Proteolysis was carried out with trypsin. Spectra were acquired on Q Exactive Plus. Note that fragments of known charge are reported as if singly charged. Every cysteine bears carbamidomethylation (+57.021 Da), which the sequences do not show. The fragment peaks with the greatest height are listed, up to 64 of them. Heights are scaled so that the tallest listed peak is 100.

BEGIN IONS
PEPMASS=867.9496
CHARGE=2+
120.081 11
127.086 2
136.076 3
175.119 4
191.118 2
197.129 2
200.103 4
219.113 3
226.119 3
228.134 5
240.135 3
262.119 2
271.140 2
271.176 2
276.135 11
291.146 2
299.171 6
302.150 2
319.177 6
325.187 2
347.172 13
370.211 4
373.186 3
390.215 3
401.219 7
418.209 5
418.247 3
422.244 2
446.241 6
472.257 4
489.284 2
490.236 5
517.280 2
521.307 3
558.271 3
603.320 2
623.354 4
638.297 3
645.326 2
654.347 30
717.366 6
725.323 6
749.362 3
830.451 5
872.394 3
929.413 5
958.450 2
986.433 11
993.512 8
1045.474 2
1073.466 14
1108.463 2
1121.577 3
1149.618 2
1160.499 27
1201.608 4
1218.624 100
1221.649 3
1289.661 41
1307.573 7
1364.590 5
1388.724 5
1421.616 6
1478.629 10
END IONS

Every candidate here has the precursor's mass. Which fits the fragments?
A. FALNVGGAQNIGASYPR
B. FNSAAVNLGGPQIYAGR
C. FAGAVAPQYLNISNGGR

Best fit: C
Compare the matched b and y ions: 5 for A, 2 for B and 15 for C.

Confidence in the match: 99%
Ions assigned: 120.081: immonium F, 136.076: immonium Y, 175.119: y(1), 191.118: a(2), 200.103: internal AGA, 219.113: b(2), 226.119: internal PQ, 228.134: internal LN, 276.135: b(3), 299.171: internal AGAV, 319.177: a(4), 347.172: b(4), 418.247: a(5), 446.241: b(5), 489.284: a(6), 490.236: y(5), 517.280: b(6), 603.320: y(6), 717.366: y(7), 830.451: y(8), 993.512: y(9), 1121.577: y(10), 1201.608: y(11)-NH3, 1218.624: y(11), 1289.661: y(12), 1388.724: y(13)